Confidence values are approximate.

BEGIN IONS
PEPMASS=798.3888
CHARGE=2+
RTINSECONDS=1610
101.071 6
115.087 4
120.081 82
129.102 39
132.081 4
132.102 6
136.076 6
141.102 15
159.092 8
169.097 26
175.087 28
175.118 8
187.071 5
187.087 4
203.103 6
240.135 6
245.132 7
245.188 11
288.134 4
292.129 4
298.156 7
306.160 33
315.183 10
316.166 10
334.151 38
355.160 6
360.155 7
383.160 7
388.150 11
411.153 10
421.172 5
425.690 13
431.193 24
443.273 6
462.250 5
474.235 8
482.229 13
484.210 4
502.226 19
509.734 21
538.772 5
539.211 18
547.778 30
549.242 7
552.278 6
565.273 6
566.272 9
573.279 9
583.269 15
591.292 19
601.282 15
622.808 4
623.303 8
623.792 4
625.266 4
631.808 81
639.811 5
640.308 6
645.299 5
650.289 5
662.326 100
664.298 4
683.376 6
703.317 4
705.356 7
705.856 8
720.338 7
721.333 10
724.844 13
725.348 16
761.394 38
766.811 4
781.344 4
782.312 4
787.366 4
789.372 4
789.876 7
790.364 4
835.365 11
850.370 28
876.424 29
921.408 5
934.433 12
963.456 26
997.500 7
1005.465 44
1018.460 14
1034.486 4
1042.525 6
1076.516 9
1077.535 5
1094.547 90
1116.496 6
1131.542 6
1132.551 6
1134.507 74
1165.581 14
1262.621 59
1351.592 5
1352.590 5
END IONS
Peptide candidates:
1. FWKEEDVPGGFER	0.90
Formula: C74H102N18O22
Calculated monoisotopic mass: 1594.7416 Da
Matched intensity: 44%
Bonds covered: 9 of 12
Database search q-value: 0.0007
Cleavage: one end was not made by the enzyme
Stretches of unproven order: G9-E12
Fragment assignments: 120.081 F immonium | 159.092 W immonium | 175.118 y1 | 306.160 a2 | 315.183 int(WK) | 334.151 b2 | 462.250 b3 | 565.273 y5 | 573.279 b4-H2O | 591.292 b4 | 631.808 y11²⁺ | 645.299 y6-NH3 | 662.326 y6 | 703.317 b5-NH3 | 720.338 b5 | 724.844 y12²⁺ | 725.348 y12²⁺ M+1 | 761.394 y7 | 789.372 precursor-H2O²⁺ | 789.876 precursor-H2O²⁺ M+1 | 835.365 b6 | 876.424 y8 | 934.433 b7 | 1005.465 y9 | 1116.496 y10-H2O | 1134.507 y10

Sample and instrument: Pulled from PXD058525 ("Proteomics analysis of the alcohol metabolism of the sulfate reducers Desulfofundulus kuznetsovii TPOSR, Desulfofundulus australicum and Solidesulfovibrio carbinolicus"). Recorded for this sample: organism: Desulfofundulus kuznetsovii; strain: TPOSR; material: cells; genotype: wild type; treatment: electron donor: butanol; dose: 5 mM; medium: sulfate basal medium with cobalt and vitamin B12; time: mid-exponential phase; setting: 55 °C. Digest: trypsin. Acquired on Orbitrap Exploris 480 with HCD.